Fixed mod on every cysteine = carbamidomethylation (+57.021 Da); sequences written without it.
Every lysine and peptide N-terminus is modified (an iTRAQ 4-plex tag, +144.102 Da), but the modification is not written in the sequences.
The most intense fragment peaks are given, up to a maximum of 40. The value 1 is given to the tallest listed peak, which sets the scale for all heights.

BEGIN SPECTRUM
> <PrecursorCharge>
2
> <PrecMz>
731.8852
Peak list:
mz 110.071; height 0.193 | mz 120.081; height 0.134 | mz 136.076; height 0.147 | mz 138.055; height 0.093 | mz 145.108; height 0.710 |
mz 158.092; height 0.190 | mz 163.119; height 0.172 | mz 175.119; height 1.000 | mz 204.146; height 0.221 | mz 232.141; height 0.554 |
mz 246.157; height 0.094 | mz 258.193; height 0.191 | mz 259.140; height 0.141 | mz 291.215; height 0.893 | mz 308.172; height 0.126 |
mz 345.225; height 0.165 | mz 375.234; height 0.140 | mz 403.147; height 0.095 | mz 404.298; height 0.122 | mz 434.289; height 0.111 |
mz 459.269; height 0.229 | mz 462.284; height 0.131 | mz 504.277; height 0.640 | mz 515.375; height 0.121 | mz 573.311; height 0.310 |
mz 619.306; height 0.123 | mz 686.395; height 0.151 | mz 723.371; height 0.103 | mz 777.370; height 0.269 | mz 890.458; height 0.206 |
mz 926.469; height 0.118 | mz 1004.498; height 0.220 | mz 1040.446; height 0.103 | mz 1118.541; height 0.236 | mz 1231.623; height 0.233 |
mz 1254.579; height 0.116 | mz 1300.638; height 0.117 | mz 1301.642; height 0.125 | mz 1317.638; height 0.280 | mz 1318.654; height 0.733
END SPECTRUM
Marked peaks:
y1: 175.119
y3: 375.234
y4: 504.277
y5: 619.306
y7: 777.370
y8: 890.458
y9: 1004.498
y10: 1118.541
y11: 1231.623
b1: 232.141
b2: 345.225
b3: 459.269
b4: 573.311
b5: 686.395
y1-17: 158.092
y2-17: 259.140
a1: 204.146
precursor-17^2: 723.371
int(SADE): 403.147
tag ion: 145.108
Best hit: SLNNLSADEVTR
P(correct): 99%
Elemental formula: C57[13C]3H103N18[15N]O23; Precursor mass error: +0.9 ppm; Share of listed intensity explained: 59%; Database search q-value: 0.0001; Species: Mus musculus; Neutral mass: 1461.756 Da; Peptide ends: one end was not made by the enzyme

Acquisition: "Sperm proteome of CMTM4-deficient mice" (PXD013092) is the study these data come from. Organism of origin: Mus musculus. Proteins were cut into peptides with trypsin. Instrument used: Q Exactive.